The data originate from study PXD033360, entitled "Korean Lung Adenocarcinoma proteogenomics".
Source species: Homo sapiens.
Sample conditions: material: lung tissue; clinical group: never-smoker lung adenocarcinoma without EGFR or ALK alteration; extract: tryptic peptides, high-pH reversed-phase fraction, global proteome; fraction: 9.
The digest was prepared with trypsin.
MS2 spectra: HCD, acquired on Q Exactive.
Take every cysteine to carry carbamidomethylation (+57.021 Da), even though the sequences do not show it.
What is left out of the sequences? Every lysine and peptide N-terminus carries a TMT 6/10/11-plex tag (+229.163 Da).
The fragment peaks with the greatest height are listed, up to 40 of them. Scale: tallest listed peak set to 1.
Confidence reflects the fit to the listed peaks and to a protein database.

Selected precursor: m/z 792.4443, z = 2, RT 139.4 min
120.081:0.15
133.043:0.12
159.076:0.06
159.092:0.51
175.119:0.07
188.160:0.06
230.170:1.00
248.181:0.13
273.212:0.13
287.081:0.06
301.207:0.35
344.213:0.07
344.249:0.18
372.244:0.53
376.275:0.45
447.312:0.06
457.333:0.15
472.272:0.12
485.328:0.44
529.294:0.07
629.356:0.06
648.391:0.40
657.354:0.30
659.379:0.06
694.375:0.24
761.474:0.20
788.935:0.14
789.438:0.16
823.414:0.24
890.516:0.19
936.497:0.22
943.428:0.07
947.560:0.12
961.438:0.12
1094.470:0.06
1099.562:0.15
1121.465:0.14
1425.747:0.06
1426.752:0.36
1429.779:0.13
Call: AALYLECSAK - 0.99
Formula: C65[13C]8H120N14[15N]2O20S
Precursor error: -3.4 ppm
Matched intensity: 63%
Protein: Rho-related GTP-binding protein RhoF (RHOF, Q9HBH0)
Protein positions: 167-176
Neutral mass: 1582.874 Da
Matched peaks:
120.081:0.15 [unassigned]
133.043:0.12 [imm(C(cam))]
159.076:0.06 [SA internal]
159.092:0.51 [unassigned]
175.119:0.07 [unassigned]
188.160:0.06 [unassigned]
230.170:1.00 [tag ion]
248.181:0.13 [unassigned]
273.212:0.13 [a1]
287.081:0.06 [unassigned]
301.207:0.35 [b1]
344.213:0.07 [unassigned]
344.249:0.18 [a2]
372.244:0.53 [b2]
376.275:0.45 [y1]
447.312:0.06 [y2]
457.333:0.15 [a3]
472.272:0.12 [unassigned]
485.328:0.44 [b3]
529.294:0.07 [unassigned]
629.356:0.06 [unassigned]
648.391:0.40 [b4]
657.354:0.30 [unassigned]
659.379:0.06 [unassigned]
694.375:0.24 [y4]
761.474:0.20 [b5]
788.935:0.14 [unassigned]
789.438:0.16 [unassigned]
823.414:0.24 [y5]
890.516:0.19 [b6]
936.497:0.22 [y6]
943.428:0.07 [unassigned]
947.560:0.12 [unassigned]
961.438:0.12 [unassigned]
1094.470:0.06 [unassigned]
1099.562:0.15 [y7]
1121.465:0.14 [unassigned]
1425.747:0.06 [unassigned]
1426.752:0.36 [unassigned]
1429.779:0.13 [unassigned]